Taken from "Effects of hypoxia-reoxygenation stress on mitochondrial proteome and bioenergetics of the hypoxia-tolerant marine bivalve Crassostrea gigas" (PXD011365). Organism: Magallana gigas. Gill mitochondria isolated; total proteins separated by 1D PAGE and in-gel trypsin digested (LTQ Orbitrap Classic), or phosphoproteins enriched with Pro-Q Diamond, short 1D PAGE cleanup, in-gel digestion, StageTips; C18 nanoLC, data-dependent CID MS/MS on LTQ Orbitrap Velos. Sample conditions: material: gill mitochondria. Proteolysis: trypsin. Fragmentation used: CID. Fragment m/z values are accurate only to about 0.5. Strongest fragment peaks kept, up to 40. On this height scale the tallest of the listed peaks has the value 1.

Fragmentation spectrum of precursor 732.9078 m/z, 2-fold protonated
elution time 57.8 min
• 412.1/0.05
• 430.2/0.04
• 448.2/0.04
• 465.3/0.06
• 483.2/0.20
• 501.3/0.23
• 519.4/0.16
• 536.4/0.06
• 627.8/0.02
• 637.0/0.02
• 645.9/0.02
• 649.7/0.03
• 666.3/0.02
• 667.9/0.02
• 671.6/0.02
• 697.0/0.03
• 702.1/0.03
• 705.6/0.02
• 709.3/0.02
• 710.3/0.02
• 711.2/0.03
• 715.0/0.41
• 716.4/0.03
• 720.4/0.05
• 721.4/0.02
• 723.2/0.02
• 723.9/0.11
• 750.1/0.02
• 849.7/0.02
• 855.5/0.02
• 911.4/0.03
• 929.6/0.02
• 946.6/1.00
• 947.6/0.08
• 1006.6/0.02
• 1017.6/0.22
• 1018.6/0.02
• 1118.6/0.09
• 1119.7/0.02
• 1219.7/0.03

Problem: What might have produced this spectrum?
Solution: SSATTAPVTIFITR (very high)

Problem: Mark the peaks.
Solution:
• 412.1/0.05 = ?
• 430.2/0.04 = b5-H2O
• 448.2/0.04 = b5
• 465.3/0.06 = ?
• 483.2/0.20 = ?
• 501.3/0.23 = b6-H2O
• 519.4/0.16 = b6 or y4-NH3
• 536.4/0.06 = y4
• 627.8/0.02 = ?
• 637.0/0.02 = ?
• 645.9/0.02 = y12^2
• 649.7/0.03 = ?
• 666.3/0.02 = ?
• 667.9/0.02 = ?
• 671.6/0.02 = ?
• 697.0/0.03 = ?
• 702.1/0.03 = ?
• 705.6/0.02 = ?
• 709.3/0.02 = ?
• 710.3/0.02 = ?
• 711.2/0.03 = ?
• 715.0/0.41 = ?
• 716.4/0.03 = ?
• 720.4/0.05 = ?
• 721.4/0.02 = ?
• 723.2/0.02 = ?
• 723.9/0.11 = prec-H2O^2
• 750.1/0.02 = ?
• 849.7/0.02 = ?
• 855.5/0.02 = ?
• 911.4/0.03 = b10-H2O
• 929.6/0.02 = ?
• 946.6/1.00 = y8
• 947.6/0.08 = y8 13C
• 1006.6/0.02 = ?
• 1017.6/0.22 = y9
• 1018.6/0.02 = y9 13C
• 1118.6/0.09 = y10
• 1119.7/0.02 = y10 13C
• 1219.7/0.03 = y11

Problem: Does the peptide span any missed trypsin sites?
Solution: None were missed.

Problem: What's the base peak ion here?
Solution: The ion observed at m/z 946.6 is y8. It represents the last 8 residues (PVTIFITR), charge 1+.

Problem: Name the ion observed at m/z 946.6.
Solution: m/z 946.6, ion y8, the last 8 residues (PVTIFITR), charge 1+.

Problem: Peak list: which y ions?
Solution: y4, y8, y9, y10, y11 and y12.